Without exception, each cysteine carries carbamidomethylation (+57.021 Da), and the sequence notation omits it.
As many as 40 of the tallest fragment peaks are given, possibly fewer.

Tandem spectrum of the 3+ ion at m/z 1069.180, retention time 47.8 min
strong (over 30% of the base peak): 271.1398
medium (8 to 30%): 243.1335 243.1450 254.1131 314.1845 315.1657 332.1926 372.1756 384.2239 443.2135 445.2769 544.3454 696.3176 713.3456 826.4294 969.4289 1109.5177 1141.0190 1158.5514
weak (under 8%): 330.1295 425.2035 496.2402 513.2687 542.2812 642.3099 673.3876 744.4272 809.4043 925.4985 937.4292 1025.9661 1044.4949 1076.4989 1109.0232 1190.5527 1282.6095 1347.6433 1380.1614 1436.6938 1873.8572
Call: NGVIEEALVETIGCSGM(+15.99)THSAAM(+15.99)AAEVLQGK
P(correct): 99%
Next best: none
Chemical formula: C132H221N37O49S3
Peak annotations: y3 +QGK at 332.1926, y4 +L at 445.2769, y5 +V at 544.3454, y6 +E at 673.3876, y7 +A at 744.4272, y19^2+ at 969.4289, y20^2+ +I at 1025.9661, y21^2+ +T at 1076.4989, y22^2+ +E at 1141.0190, y23^2+ +V at 1190.5527, y25^2+ +AL at 1282.6095, b3 +NGV at 271.1398, b4 +I at 384.2239, b5 +E at 513.2687, b6 +E at 642.3099, b7 +A at 713.3456, b8 +L at 826.4294, b9 +V at 925.4985, y3-H2O at 314.1845, y3-NH3 at 315.1657, y19-CH4SO at 1873.8572, y19-CH4SO^2+ at 937.4292, y21-CH4SO^2+ at 1044.4949, y22-CH4SO^2+ at 1109.0232, y23-CH4SO^2+ at 1158.5514, b3-NH3 at 254.1131, b5-NH3 at 496.2402, b7-NH3 at 696.3176, b8-NH3 at 809.4043, a3 at 243.1450, internal-IE at 243.1335, internal-EEA at 330.1295, internal-IEE at 372.1756, internal-IEEA at 443.2135, y22-CH4SO^2+ isotope at 1109.5177

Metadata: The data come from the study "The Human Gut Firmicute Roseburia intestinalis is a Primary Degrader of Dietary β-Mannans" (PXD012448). Derived from Roseburia intestinalis L1-82. Recorded for this sample: strain: L1-82; genome: PRJNA30005; medium: YCFA with 0.5% acetylated galactoglucomannan; time: mid-exponential phase. The protein sample was treated with trypsin for digestion. Note that the data were acquired on Q Exactive with HCD fragmentation.